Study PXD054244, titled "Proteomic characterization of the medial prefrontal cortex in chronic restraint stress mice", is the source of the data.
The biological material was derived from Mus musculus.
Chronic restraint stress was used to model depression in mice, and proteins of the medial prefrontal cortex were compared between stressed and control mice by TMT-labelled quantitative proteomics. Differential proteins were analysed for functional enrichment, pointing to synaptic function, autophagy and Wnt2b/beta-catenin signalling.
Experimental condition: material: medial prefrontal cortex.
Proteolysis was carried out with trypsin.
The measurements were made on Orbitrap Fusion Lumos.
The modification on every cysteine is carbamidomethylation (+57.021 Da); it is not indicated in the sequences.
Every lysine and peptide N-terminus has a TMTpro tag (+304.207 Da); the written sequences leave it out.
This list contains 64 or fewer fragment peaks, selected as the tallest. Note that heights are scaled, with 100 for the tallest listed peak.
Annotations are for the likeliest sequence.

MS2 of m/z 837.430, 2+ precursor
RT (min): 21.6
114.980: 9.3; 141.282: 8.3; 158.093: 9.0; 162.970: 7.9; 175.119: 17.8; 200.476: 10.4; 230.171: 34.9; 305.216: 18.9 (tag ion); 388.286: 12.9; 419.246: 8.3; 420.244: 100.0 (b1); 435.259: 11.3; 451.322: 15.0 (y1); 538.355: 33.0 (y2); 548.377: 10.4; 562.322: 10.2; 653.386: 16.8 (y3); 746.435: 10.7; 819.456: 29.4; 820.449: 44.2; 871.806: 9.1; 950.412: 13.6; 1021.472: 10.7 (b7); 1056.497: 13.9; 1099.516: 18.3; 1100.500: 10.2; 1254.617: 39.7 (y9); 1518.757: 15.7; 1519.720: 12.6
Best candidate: DPTSSNDDSK [almost certain, 99%]
Formula: C56[13C]14H114N14[15N]4O28
Explained intensity: 42%
Cleavages seen: 4 of 9
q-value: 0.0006
Observed mass: 1672.845 Da